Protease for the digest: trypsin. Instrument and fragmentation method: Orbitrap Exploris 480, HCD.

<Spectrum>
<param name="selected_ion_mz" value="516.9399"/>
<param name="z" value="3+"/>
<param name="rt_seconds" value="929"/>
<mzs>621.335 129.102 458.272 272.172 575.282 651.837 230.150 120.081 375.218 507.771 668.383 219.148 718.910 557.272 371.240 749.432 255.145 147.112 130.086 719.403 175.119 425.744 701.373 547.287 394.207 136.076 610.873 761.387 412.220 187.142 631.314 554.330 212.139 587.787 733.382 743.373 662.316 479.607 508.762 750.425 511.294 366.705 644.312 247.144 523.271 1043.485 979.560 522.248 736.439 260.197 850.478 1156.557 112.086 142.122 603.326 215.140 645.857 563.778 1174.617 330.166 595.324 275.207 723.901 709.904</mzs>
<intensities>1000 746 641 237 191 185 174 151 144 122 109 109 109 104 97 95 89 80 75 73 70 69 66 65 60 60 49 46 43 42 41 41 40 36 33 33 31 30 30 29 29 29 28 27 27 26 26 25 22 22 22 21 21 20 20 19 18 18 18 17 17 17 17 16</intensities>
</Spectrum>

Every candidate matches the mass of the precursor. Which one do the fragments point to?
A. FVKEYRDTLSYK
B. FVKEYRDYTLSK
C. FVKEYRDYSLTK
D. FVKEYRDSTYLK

D
Matched b and y ions: 7 for A, 7 for B, 7 for C and 9 for D.

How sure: 99%
Ions assigned: 129.102 -> y(1)-H2O | 651.837 -> y(10)^2 | 120.081 -> Imm-F | 219.148 -> a(2) | 147.112 -> y(1) | 130.086 -> y(1)-NH3 | 701.373 -> y(11)^2 | 136.076 -> Imm-Y | 412.220 -> b(6)^2 | 587.787 -> y(9)^2 | 247.144 -> b(2) | 523.271 -> y(8)^2 | 260.197 -> y(2) | 1156.557 -> y(9)-H2O | 112.086 -> Imm-R-NH3 | 563.778 -> b(9)^2